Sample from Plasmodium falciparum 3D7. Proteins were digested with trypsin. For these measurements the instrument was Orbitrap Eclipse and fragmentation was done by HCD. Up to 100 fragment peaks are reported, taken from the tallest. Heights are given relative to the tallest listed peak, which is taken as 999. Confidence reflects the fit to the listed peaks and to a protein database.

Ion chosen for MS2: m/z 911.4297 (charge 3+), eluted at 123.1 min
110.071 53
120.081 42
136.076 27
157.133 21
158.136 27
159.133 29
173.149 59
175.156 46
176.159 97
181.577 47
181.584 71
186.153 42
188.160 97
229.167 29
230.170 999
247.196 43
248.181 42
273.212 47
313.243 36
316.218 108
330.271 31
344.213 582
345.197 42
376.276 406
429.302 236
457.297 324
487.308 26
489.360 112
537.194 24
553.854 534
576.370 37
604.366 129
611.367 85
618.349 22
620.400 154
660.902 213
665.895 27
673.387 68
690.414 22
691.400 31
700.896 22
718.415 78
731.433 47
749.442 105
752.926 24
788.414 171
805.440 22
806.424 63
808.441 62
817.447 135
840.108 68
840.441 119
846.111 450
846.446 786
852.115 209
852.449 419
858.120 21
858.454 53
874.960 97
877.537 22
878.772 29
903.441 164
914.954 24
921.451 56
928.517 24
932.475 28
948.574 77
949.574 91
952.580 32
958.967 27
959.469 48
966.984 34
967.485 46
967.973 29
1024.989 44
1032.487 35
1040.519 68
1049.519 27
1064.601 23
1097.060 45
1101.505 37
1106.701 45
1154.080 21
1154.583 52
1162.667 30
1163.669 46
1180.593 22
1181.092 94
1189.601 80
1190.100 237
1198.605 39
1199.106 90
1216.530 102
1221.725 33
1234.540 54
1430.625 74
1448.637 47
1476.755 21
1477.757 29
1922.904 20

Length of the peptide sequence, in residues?
Peptide length = 16 residues.

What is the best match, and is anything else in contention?
(tmt)-NIFS(ph)DDES(ph)DVDK(tmt)EMIK(tmt)
P(correct): 99%

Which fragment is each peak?
120.081 F immonium; 230.170 tag ion; 316.218 a1; 344.213 b1; 376.276 y1; 429.302 a2; 457.297 b2; 489.360 y2; 553.854 y5²⁺; 576.370 a3; 604.366 b3; 611.367 y6²⁺; 618.349 int. K(tmt)EM; 620.400 y3; 660.902 y7²⁺; 673.387 b4-H3PO4; 718.415 y8²⁺; 731.433 y4-H2O; 749.442 y4; 752.926 y9-H3PO4²⁺; 788.414 b5-H3PO4; 817.447 y10-H3PO4²⁺; 874.960 y11-H3PO4²⁺; 878.772 p-H3PO4³⁺; 903.441 b6-H3PO4; 932.475 y12-H3PO4²⁺; 1032.487 b7-H3PO4; 1106.701 y5; 1221.725 y6